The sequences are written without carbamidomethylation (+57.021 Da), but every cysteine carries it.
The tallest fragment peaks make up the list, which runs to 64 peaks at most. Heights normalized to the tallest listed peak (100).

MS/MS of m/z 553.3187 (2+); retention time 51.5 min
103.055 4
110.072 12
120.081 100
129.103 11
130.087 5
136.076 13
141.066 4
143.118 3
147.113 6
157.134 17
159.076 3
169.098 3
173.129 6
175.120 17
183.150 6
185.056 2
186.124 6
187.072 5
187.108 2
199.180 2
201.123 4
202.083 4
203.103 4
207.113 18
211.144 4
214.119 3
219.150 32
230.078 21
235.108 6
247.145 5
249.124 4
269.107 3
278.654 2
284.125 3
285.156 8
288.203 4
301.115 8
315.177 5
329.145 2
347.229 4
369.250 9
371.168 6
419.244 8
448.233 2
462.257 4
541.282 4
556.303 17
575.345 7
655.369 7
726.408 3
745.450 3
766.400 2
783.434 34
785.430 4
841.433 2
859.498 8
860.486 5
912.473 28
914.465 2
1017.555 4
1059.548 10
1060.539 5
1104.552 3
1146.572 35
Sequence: FVNAVLDSIK
Posterior probability: 0.99
Formula: C51H84N12O15; Monoisotopic mass: 1104.6179 Da; Share of listed intensity explained: 33%; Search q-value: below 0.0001; Order not shown by the fragments: F1-V2, A4-V5, S8-I9
Assignments: 147.113 y1; 347.229 y3; 462.257 y4; 575.345 y5; 745.450 y7; 859.498 y8; 247.145 b2; 129.103 y1-H2O; 130.087 y1-NH3; 219.150 a2; 285.156 int VNA; 120.081 imm. F
Another precursor seems to contribute: IADNVSFEGAVHMIR/3 at m/z 553.62, with 175.120 y1; 288.203 y2; 419.244 y3; 556.303 y4; 655.369 y5; 726.408 y6; 783.434 y7; 912.473 y8; 1059.548 y9; 1146.572 y10

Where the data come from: Conditions of this sample: material: cell pellet. The digest was prepared with trypsin. Instrument: Q Exactive.